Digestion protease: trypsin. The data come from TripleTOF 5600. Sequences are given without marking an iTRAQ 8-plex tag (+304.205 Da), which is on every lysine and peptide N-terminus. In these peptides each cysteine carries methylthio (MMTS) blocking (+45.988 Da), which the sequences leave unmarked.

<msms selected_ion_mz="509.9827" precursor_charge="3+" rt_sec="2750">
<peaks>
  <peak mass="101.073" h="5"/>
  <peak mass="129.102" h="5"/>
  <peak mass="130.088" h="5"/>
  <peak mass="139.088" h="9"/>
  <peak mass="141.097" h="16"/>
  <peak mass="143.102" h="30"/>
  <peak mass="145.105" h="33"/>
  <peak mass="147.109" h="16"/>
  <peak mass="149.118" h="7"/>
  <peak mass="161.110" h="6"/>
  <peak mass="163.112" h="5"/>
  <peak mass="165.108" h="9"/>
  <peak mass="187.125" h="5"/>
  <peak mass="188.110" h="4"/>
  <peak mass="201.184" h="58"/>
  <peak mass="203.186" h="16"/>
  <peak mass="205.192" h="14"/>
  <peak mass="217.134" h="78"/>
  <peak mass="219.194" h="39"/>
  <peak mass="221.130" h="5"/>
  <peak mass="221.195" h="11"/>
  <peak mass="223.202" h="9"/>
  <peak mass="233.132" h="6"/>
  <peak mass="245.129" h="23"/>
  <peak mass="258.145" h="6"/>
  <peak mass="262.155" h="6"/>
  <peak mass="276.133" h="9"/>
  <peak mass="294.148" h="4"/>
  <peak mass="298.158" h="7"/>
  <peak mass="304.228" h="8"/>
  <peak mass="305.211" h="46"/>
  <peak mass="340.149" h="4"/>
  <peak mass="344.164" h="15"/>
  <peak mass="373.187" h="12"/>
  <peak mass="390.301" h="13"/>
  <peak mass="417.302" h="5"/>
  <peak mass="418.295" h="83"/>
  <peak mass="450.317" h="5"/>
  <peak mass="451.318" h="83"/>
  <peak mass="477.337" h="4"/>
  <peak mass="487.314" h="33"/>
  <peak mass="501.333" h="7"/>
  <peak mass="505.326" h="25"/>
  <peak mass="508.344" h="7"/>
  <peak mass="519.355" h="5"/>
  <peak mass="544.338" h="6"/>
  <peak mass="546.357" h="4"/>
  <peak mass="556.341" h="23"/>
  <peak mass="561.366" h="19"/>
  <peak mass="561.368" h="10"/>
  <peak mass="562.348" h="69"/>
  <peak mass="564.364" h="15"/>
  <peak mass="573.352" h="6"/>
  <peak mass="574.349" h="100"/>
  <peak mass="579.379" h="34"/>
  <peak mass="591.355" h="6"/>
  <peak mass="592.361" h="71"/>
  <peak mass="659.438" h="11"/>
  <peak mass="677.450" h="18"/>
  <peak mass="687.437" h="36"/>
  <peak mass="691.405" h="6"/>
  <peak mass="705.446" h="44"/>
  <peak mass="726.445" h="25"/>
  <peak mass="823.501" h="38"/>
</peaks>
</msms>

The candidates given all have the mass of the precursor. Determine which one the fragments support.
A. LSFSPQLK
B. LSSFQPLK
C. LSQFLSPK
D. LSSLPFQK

The peptide is LSSLPFQK (D).

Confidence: high
Explained peaks: b_3-H2O 574.349 | b_1 418.295 | y_1 451.318 | internal-PF-CO 217.134 | b_3 592.361 | y_2-NH3 562.348 | cleaved tag 305.211 | b_4 705.446 | y_4 823.501 | b_4-H2O 687.437 | y_2 579.379 | b_2-H2O 487.314 | y_3 726.445 | b_2 505.326 | internal-PF 245.129 | y_2-H2O 561.366 | a_4 677.450 | a_3 564.364 | a_1 390.301 | internal-PFQ 373.187 | internal-FQ 276.133 | a_2 477.337